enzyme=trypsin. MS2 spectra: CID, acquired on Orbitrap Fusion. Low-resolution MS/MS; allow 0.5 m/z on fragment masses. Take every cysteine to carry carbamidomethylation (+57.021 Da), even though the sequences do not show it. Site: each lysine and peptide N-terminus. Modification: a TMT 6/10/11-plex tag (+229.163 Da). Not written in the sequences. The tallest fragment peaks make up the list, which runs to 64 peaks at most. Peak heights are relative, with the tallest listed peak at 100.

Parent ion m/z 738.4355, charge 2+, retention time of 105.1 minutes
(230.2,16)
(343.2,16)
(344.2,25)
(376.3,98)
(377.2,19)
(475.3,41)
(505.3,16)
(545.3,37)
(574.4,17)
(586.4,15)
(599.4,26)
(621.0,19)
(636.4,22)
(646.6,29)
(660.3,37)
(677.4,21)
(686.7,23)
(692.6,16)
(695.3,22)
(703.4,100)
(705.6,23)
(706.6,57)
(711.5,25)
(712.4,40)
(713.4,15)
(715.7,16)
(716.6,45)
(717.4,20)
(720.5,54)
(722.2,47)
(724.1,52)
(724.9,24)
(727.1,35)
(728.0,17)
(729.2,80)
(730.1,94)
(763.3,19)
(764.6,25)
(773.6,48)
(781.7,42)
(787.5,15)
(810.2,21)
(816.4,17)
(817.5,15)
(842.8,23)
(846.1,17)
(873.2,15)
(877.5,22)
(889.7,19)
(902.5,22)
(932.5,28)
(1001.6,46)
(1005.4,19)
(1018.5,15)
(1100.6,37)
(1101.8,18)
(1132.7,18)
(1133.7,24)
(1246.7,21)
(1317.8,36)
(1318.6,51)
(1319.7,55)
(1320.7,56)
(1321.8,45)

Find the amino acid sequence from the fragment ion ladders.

Converting the precursor at m/z 738.4355 (2+) to neutral mass gives 1474.856 Da.

y series, read from the C-terminus, starting from water plus a proton (19.018):
y1 376.3: +357.3 = K(+229.16)
y? 660.3: +284.0 = perhaps F + H, or H + M(+15.99), or Q + R (order unknown)
y? 773.6: +113.3 = L/I
y? 902.5: +128.9 = E
y? 1001.6: +99.1 = V
y? 1132.7: +131.1 = M
Intact peptide (MH+) less the final y ion: 343.2 = N with the terminal +229.16

b ladder (N-terminus first), start = proton (1.007):
b1 344.2: +343.2 = N with the terminal +229.16
b3 574.4: +230.2 = perhaps D + D, or E + T, or M + V (order unknown)
b4 703.4: +129.0 = E
b5 816.4: +113.0 = L/I
b? 1100.6: +284.2 = perhaps F + H, or H + M(+15.99), or Q + R (order unknown)
Interval from the last b ion to the full peptide (MH+ less H2O): 357.3 = K(+229.16)

From these steps alone: NMVEL[284.2 Da]K. L = Leu or Ile.

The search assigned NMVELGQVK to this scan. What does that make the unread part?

GQV accounts for the 284.2 gap (calc. 284.148).
Peptide mass: 1474.858 Da (calculated).

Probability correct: 99%
Peaks accounted for: 344.2 (b1), 376.3 (y1), 377.2 (y1 13C), 475.3 (b2 or y2), 574.4 (b3), 586.4 (y3-NH3), 660.3 (y4), 703.4 (b4), 729.2 (precursor-H2O²⁺), 773.6 (y5), 816.4 (b5), 902.5 (y6), 1001.6 (y7), 1100.6 (b8), 1101.8 (b8 13C), 1132.7 (y8)